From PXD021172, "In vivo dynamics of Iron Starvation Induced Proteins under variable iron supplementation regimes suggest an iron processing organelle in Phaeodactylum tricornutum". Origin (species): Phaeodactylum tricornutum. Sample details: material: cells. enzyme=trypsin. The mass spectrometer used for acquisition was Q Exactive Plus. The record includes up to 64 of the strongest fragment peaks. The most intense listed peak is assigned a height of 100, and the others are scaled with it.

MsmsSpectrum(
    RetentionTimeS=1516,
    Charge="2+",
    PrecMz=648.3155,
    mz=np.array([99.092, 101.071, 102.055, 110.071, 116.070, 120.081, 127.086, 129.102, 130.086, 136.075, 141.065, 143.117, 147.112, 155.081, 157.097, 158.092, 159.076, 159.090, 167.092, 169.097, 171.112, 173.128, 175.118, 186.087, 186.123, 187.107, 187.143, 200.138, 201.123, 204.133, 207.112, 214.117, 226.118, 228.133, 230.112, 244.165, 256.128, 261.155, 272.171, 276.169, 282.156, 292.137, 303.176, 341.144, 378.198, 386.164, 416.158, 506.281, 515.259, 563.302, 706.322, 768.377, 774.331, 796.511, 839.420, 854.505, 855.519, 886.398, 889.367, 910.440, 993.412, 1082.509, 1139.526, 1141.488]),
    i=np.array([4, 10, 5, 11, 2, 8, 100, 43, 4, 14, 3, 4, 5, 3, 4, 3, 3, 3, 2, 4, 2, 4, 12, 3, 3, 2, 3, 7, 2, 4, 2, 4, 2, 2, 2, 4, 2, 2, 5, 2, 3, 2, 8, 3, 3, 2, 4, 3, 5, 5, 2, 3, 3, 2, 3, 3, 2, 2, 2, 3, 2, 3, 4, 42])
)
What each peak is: 147.112: y(1), 378.198: y(4), 768.377: y(7), 839.420: y(8), 1082.509: y(11), 1139.526: y(12), 157.097: b(1), 214.117: b(2), 386.164: b(4), 130.086: y(1)-NH3, 129.102: a(1), 186.123: a(2), 136.075: immonium Y
First choice: [+57.0215]-VGGDAAYNLSGSK [uncertain, 55%] or VGGD[+57.0215]AAYNLSGSK [outside chance, 20%] or other [outside chance, 25%]
The doubt is over which residue is modified.
Precursor neutral mass: 1294.616 Da